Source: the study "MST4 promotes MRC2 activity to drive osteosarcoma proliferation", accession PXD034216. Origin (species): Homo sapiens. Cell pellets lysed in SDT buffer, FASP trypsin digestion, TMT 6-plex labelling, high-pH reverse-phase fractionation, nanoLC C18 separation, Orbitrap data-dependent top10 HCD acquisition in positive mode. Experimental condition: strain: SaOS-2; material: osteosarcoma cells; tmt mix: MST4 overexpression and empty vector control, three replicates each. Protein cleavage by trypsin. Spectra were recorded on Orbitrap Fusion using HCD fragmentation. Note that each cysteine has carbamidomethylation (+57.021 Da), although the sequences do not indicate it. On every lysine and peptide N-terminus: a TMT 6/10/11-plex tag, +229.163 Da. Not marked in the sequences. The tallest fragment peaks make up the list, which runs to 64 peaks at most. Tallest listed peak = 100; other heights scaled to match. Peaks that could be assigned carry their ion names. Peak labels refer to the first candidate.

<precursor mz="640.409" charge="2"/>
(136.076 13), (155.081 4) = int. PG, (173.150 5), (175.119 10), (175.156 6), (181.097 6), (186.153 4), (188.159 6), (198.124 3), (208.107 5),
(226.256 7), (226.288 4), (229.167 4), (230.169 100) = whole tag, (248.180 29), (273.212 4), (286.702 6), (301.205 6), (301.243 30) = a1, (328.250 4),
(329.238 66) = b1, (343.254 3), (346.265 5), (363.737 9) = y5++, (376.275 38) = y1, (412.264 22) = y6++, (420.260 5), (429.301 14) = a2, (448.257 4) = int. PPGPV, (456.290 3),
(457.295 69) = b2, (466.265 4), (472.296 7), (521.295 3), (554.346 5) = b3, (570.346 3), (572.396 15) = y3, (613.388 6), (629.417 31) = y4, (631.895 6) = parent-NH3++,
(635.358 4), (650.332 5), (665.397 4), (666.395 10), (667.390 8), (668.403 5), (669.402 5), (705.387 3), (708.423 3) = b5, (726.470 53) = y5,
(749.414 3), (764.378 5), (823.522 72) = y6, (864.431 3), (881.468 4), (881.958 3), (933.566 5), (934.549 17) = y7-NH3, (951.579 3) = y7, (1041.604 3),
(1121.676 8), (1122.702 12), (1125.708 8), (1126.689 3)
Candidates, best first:
1) VQPPGPVK, probability 99%
Modified residues: only the fixed ones; Formula: C54[13C]8H104N12[15N]2O14; Calculated mass: 1278.8066 Da; Observed mass: 1278.803 Da; Residues the ladder does not order: P6-V7